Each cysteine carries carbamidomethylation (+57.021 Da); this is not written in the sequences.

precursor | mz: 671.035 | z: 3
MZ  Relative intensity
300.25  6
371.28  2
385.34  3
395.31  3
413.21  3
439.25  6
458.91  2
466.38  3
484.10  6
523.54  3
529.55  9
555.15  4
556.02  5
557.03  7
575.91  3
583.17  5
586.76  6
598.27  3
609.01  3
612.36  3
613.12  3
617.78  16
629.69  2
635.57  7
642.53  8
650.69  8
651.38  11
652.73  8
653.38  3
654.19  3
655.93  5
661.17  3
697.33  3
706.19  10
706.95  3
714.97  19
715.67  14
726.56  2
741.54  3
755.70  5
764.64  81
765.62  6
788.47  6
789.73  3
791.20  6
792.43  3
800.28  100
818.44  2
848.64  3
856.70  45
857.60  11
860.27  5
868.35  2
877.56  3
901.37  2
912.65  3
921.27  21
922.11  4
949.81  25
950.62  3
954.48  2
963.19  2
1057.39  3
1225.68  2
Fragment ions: 788.47 (y7+), 901.37 (y8+), 529.55 (y9++), 586.76 (y10++), 714.97 (y12++), 764.64 (y13++), 800.28 (y14++), 856.70 (y15++), 921.27 (y16++), 949.81 (y17++), 300.25 (b3+), 413.21 (b4+), 484.10 (b5+), 583.17 (b6+), 954.48 (b9+), 612.36 (b11++), 598.27 (y5-H2O+), 706.19 (y12-H2O++ or y12-NH3++)
Sequence: LGELAVQQDRLDGLNELK
Conf.: 99%
Chemical formula: C86H147N25O30; Calculated mass: 2010.0746 Da; Explained intensity: 63%; Measured neutral mass: 2010.083 Da

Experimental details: The sample material stems from Trypanosoma brucei. Sample conditions: material: cell lysate; treatment: affinity pull-down with TbUMSBP2 bait; extract: high-salt eluate, SDS-PAGE gel band, tryptic digest. The proteins were cleaved with trypsin. Recorded with CID fragmentation (instrument: LTQ Orbitrap). Fragments were measured at unit resolution, so match them within 0.5 m/z.